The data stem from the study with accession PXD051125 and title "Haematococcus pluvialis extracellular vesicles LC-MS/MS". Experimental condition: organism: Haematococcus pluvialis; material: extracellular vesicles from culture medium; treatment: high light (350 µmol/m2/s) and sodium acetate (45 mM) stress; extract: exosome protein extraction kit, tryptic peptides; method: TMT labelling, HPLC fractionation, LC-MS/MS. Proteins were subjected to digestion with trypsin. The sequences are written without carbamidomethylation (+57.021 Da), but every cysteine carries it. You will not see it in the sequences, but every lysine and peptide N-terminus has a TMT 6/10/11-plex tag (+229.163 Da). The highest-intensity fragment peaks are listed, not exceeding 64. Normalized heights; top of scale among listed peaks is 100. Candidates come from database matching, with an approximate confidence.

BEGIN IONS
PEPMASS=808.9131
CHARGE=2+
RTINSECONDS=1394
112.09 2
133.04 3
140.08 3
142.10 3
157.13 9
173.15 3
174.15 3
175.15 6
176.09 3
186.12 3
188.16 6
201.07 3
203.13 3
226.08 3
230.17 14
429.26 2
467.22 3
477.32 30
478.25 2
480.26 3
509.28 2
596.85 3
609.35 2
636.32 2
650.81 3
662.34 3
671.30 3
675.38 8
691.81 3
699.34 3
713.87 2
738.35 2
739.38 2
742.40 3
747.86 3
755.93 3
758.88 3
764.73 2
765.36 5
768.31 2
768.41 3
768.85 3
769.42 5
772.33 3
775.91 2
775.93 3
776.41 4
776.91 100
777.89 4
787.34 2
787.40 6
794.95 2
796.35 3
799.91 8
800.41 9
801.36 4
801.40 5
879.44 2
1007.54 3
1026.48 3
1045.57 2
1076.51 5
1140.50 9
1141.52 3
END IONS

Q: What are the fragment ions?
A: 477.32: y2 +TK | 739.38: y4 +M[Oxidation]N[Deamidated] | 636.32: b3 +DYQ | 765.36: b4 +E | 1140.50: b7 +LM[Oxidation]N[Deamidated] | 675.38: y4-CH4SO | 1045.57: y7-CH4SO | 1076.51: b7-CH4SO | 480.26: a2 | 776.91: precursor-CH4SO^2+ | 799.91: precursor-H2O^2+ | 230.17: whole tag | 800.41: precursor-H2O^2+ isotope

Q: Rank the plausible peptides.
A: DYQELM[Oxidation]N[Deamidated]TK
Posterior probability: 0.98

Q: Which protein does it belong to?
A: Keratin, type II cytoskeletal 1 (KRT1, P04264, Homo sapiens), residues 464 to 472.

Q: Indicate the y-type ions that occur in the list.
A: y2 and y4.

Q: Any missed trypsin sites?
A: None were missed.